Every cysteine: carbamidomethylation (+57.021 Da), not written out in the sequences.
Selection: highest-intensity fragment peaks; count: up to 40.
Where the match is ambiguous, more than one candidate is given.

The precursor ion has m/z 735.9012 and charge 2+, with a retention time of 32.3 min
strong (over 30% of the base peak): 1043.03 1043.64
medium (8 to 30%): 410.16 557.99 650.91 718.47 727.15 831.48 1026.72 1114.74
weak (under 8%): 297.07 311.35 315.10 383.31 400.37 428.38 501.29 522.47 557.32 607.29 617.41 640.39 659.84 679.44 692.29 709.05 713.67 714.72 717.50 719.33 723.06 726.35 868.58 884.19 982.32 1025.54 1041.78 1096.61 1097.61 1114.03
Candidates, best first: {"IGSVAPDTINNHVK[Label:13C(6)]": "99%"}
Formula: C57[13C]6H105N19O21
Monoisotopic mass: 1469.7934 Da
Mass error: -3.8 ppm
Explained intensity: 63%
Backbone bonds with an ion: 6 of 13
Protein match: Nuclear receptor-binding protein (Nrbp1, Q99J45)
Position in protein: 218-231
Species: Mus musculus
Order not shown by the fragments: S3-V4, P6-D7, T8-I9, N10-K14
Interpreted peaks:
a5 400.37
b5-H2O 410.16
b5 428.38
y9^2+ 522.47
y10^2+ 557.99
y5 617.41
b7 640.39
y12^2+ 650.91
y13^2+ 679.44
prec-H2O^2+ 727.15
y7 831.48
y9-H2O 1025.54
y9-NH3 1026.72
y9 1043.64
y10-H2O 1096.61
y10 1114.74

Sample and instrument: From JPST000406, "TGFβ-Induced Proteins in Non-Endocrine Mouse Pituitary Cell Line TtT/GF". The material is from Mus musculus. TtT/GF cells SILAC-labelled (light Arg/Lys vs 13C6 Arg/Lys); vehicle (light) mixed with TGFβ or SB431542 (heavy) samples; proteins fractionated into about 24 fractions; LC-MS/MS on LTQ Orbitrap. Recorded for this sample: strain: TtT/GF; material: cultured cells; silac mix: vehicle (light) and TGFβ (heavy); fraction: fraction 16. The proteins had been digested by trypsin. Instrument | LTQ Orbitrap. Expect fragment mass errors of up to 0.5 m/z.